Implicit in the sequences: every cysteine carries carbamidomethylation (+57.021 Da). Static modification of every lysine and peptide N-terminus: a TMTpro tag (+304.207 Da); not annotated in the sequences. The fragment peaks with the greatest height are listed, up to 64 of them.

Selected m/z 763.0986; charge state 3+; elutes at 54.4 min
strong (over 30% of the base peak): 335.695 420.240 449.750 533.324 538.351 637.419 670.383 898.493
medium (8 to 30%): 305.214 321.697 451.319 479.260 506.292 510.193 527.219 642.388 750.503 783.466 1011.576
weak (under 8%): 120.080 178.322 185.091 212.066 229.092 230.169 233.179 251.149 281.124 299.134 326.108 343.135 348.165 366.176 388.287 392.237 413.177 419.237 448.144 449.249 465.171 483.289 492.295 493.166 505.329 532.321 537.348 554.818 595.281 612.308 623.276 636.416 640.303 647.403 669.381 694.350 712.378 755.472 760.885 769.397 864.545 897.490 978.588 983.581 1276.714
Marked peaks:
y1+ +K 451.319
y2+ +S 538.351
y3+ +V 637.419
y4+ +L 750.503
y5+ +N 864.545
y6+ +N 978.588
y9+ +PSN 1276.714
b1+ +D 420.240
b2+ +I 533.324
b3+ +H 670.383
b3++ 335.695
b4+ +L 783.466
b4++ 392.237
b5+ +D 898.493
b5++ 449.750
b6+ +L 1011.576
b6++ 506.292
b7++ +P 554.818
b10++ +SNN 712.378
b11++ +N 769.397
b11-NH3++ 760.885
a2+ 505.329
a3+ 642.388
a4+ 755.472
a6+ 983.581
int(PS) 185.091
int(NN) 229.092
int(IH) 251.149
int(PSN-H2O) 281.124
int(PSN) 299.134
int(NNN) 343.135
int(HLD) 366.176
int(PSNN) 413.177
int(IHLD) 479.260
int(PSNNN) 527.219
int(PSNNNL) 640.303
tag ion 305.214
Peptide matches:
  DIHLDLPSNNNLVSK (confident)
Modifications: only the fixed ones | Chemical formula: C88[13C]14H169N23[15N]4O31 | Monoisotopic mass: 2286.2829 Da | Bond coverage: 13 of 14 | Protein match: Protein SON (SON, P18583) | Observed mass: 2286.274 Da

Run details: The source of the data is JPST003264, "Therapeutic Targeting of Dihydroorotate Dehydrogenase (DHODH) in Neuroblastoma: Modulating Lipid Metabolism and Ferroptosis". The sample originates from Homo sapiens. Recorded for this sample: strain: SK-N-BE(2)C; material: cells; medium: DMEM with 10% fetal bovine serum; mixed conditions: Regorafenib vs DMSO vehicle, DHODH shRNA knockdown vs LacZ control; fraction: fraction 7. The peptides result from digestion with trypsin. The fragmentation method was HCD, and the measurements were made on Orbitrap Fusion Lumos.